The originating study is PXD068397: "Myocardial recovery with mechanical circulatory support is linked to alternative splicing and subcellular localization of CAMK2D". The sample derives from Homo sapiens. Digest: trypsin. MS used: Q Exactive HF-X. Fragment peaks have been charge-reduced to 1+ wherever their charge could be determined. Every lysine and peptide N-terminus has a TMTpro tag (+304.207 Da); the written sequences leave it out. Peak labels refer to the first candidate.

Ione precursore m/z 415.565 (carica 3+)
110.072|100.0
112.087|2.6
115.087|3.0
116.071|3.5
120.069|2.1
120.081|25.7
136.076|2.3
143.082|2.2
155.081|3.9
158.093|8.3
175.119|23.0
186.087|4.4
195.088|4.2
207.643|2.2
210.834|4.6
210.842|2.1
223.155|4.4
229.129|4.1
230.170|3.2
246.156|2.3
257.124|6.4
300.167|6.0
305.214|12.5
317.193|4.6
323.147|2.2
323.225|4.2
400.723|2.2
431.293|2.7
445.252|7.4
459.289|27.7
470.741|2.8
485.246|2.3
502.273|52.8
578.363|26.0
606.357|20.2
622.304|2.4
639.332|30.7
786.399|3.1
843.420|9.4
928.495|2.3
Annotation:
imm H 110.072
imm R-NH3 112.087
int. AA-CO 115.087
imm F 120.081
int. AA 143.082
y1-NH3 158.093
y1 175.119
int. GQ 186.087
int. HG 195.088
y2-NH3 229.129
y2 246.156
int. GQA 257.124
y3-NH3 300.167
whole tag 305.214
y3 317.193
int. HGQ 323.147
b5++ 400.723
a2 431.293
y4 445.252
b2 459.289
y5-NH3 485.246
y5 502.273
a3 578.363
b3 606.357
y6-NH3 622.304
y6 639.332
y7 786.399
y8 843.420
b6 928.495
Match: PGFHGQAAR [99%]
Modified residues: only the fixed ones
Calculated monoisotopic mass: 1243.6746 Da
Bond coverage: 8 of 8
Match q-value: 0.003
Observed mass: 1243.673 Da
Order taken from the database: none